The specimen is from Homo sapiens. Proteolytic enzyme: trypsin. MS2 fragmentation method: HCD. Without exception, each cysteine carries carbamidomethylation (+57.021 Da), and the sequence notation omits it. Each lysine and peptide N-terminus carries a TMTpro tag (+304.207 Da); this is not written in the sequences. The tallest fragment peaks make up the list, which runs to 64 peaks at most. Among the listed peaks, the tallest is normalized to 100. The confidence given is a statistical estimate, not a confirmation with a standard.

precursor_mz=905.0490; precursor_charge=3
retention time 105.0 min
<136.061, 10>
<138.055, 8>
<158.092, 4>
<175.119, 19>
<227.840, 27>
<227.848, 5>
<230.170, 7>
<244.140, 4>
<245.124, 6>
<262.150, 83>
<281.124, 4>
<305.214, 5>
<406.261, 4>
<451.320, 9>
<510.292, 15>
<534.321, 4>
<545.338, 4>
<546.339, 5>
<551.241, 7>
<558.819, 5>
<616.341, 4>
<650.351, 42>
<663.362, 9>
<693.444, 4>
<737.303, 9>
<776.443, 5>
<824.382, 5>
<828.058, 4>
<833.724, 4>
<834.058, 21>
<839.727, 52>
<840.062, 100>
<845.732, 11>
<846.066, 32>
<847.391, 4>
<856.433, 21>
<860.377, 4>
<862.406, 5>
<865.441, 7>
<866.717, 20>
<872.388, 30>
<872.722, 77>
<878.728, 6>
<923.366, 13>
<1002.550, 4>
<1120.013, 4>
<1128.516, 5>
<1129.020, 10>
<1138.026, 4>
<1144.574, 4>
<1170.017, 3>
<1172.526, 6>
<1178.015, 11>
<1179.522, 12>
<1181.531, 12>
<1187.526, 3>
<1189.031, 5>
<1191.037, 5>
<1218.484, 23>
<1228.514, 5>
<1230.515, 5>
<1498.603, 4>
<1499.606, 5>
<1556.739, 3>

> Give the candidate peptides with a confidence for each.
TQEISRPNS[Phospho]PS[Phospho]EGEGESSDSR
Probability correct: 99%
Close rivals: none found

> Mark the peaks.
- y1-NH3, 158.092
- y1, 175.119
- y2-H2O, 244.140
- y2-NH3, 245.124
- y2, 262.150
- intact tag, 305.214
- b1, 406.261
- b6++, 510.292
- b2, 534.321
- y5, 551.241
- b7++, 558.819
- b9-H3PO4++, 650.351
- b3, 663.362
- y7, 737.303
- b4, 776.443
- precursor-H3PO4+++, 872.388
- precursor-H3PO4+++ isotope, 872.722
- y9, 923.366
- b6-NH3, 1002.550
- y12-H3PO4, 1218.484